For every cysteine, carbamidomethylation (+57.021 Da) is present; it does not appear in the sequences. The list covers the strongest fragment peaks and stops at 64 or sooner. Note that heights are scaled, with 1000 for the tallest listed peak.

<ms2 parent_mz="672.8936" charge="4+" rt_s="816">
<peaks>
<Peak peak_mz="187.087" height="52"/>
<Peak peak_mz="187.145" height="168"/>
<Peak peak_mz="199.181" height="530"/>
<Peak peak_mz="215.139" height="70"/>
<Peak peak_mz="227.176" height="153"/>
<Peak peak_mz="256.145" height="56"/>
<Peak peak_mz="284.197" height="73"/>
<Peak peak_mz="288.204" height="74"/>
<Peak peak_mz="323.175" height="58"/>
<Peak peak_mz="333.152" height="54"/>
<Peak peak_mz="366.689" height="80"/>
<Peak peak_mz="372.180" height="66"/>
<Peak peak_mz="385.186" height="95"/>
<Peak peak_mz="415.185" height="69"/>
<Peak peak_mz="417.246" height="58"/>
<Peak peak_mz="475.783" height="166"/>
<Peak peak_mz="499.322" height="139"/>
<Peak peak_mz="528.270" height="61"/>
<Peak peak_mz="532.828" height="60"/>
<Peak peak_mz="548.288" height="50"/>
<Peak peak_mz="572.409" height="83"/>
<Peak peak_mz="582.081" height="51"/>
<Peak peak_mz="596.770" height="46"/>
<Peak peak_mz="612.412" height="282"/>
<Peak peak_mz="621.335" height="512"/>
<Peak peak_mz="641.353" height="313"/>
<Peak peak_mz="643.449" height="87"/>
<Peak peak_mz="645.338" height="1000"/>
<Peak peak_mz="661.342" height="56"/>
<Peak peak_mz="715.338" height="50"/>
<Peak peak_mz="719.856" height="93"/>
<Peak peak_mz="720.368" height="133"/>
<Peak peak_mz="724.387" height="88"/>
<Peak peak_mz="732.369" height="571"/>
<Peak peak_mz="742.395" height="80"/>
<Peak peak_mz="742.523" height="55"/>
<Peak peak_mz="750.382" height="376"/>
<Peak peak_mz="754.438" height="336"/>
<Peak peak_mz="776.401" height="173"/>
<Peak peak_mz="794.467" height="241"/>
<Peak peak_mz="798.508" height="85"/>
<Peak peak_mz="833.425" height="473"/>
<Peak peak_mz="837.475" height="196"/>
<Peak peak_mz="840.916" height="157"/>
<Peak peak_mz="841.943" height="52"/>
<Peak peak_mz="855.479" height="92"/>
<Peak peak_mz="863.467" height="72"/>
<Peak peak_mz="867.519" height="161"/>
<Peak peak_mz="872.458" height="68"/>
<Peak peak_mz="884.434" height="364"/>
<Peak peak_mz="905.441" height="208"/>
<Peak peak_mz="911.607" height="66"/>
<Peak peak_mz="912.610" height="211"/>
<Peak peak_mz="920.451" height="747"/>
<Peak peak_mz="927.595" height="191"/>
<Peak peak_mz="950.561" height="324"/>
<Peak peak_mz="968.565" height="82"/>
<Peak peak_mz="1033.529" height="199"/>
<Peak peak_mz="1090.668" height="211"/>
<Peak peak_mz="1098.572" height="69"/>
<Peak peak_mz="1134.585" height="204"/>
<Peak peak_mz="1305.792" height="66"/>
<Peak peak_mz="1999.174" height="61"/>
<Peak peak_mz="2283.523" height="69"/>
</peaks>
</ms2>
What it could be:
1. KASLVIWTTTPWTLYANVAIALKK: 0.90
Modified residues: none
Calculated monoisotopic mass: 2687.5414 Da
Mass error: +1.4 ppm
Matched intensity: 12%
Bonds covered: 8 of 23
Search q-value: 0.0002
From protein: Isoleucine--tRNA ligase (ileS, P56456)
Position in protein: 229-252
Neutral mass: 2687.545 Da
Fragment assignments: 499.32 (b5); 572.41 (y5); 612.41 (b6); 643.45 (y6); 742.52 (y7); 794.47 (y14++); 927.60 (y9); 1090.67 (y10)

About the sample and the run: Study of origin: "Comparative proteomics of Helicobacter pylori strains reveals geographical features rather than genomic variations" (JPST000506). Sample conditions: organism: Helicobacter pylori. Digestion was done with trypsin.